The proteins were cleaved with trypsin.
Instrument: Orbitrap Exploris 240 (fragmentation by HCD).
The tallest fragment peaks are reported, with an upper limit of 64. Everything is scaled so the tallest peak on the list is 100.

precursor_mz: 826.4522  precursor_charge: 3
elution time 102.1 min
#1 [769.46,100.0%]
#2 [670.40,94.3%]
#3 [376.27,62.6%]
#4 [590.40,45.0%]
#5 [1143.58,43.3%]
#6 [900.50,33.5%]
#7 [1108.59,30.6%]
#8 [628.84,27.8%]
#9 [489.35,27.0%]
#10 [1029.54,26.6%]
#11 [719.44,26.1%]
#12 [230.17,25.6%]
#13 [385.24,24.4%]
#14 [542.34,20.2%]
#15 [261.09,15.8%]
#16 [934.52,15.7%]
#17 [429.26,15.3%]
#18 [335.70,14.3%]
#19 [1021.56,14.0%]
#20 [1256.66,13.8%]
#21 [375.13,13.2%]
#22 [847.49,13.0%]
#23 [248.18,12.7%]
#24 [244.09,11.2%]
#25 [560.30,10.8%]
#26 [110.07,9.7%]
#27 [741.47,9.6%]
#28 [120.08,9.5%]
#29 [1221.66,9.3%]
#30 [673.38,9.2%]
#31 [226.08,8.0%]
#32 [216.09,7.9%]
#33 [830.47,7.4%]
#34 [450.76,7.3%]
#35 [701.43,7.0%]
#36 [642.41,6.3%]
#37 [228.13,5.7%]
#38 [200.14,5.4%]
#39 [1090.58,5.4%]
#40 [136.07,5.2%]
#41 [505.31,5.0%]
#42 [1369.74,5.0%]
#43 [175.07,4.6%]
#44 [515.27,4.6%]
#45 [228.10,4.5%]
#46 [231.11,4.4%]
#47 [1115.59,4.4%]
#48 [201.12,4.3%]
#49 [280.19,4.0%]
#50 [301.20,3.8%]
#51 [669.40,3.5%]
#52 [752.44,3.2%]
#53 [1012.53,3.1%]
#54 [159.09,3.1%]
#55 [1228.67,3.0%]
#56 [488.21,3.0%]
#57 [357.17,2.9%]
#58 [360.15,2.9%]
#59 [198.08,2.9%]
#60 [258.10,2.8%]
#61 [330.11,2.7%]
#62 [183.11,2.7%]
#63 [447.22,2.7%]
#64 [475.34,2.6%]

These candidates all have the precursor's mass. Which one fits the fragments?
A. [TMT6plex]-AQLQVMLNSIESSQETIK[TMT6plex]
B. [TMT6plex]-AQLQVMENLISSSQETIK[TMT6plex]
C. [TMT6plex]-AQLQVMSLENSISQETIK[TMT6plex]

Option B.

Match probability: 99%
Fragment annotation:
int SS	175.07
int IS-18	183.11
int SQ-18	198.08
int QV-28	200.14
int IS	201.12
int SQ	216.09
int EN-18	226.08
int QV	228.13
tag ion	230.17
int VM	231.11
int EN	244.09
int QE	258.10
int ME	261.09
b1	301.20
int ENL	357.17
int VME	360.15
int MEN	375.13
y1	376.27
b2	429.26
int QVME	488.21
y2	489.35
b3	542.34
y3	590.40
a4	642.41
b4	670.40
y4-18	701.43
y4	719.44
a5	741.47
b5-17	752.44
b5	769.46
y5-17	830.47
y5	847.49
b6	900.50
y6	934.52
y7	1021.56
b7	1029.54
y8-18	1090.58
y8	1108.59
a8	1115.59
b8	1143.58
y9	1221.66
a9	1228.67
b9	1256.66
b10	1369.74